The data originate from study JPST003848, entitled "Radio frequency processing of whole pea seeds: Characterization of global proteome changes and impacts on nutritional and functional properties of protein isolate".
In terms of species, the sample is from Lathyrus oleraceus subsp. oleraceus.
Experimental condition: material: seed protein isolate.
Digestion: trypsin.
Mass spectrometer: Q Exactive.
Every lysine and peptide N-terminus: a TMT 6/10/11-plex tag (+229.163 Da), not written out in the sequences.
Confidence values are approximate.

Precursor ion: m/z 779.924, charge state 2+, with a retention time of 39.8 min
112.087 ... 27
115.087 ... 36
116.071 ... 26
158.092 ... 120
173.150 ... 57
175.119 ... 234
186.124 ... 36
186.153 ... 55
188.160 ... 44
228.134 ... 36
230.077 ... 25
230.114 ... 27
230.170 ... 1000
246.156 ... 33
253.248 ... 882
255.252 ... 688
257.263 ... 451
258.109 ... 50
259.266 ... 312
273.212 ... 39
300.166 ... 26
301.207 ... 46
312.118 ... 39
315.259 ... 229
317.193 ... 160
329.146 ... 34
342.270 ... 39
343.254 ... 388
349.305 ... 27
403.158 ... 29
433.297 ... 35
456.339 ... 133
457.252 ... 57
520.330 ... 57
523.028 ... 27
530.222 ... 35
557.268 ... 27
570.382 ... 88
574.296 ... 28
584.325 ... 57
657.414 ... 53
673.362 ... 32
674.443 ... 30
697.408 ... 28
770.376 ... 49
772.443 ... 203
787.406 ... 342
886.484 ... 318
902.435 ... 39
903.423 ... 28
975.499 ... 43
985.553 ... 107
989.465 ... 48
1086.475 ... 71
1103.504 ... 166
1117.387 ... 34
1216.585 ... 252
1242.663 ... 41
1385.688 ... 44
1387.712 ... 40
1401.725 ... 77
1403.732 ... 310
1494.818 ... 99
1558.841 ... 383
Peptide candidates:
* IINSDNVQEAAR - 99%
Formula: C62[13C]4H112N19[15N]O23 | Share of listed intensity explained: 54% | Cleavages seen: 10 of 11 | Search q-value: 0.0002 | Neutral mass: 1557.833 Da
Ions assigned:
mz,ion
112.087,imm R-NH3
158.092,y1-NH3
175.119,y1
230.170,intact tag
246.156,y2
300.166,y3-NH3
315.259,a1
317.193,y3
329.146,internal DNV
343.254,b1
456.339,b2
557.268,y5-NH3
570.382,b3
574.296,y5
657.414,b4
673.362,y6
770.376,y7-NH3
772.443,b5
787.406,y7
886.484,b6
902.435,y8
985.553,b7
989.465,y9
1086.475,y10-NH3
1103.504,y10
1216.585,y11
1242.663,b9
1558.841,p